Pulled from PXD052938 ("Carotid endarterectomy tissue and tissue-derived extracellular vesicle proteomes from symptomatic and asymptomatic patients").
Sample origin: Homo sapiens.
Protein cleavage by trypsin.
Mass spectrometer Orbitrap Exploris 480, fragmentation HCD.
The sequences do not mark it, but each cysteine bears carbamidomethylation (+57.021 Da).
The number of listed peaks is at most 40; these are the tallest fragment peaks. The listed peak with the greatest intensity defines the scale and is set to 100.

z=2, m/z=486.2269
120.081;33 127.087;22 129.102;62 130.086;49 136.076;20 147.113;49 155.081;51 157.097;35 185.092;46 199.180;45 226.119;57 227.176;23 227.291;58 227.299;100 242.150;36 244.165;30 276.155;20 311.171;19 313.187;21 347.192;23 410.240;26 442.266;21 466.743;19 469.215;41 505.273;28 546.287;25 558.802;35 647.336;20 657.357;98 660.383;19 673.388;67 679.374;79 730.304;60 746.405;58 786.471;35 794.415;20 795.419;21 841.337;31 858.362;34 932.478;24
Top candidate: IQDW(kyn)YDK
Chance of being right: 85%
Calculated mass: 970.4396 Da
Error: -0.4 ppm
Share of listed intensity explained: 22%
Bonds covered: 3 of 6
From protein: Keratin, type I cytoskeletal 9 (KRT9, P35527)
Protein's organism: Homo sapiens
Fragment assignments:
* 147.11 = y1
* 730.30 = y5
* 858.36 = y6
* 242.15 = b2
* 129.10 = y1-H2O
* 130.09 = y1-NH3
* 841.34 = y6-NH3
* 136.08 = imm(Y)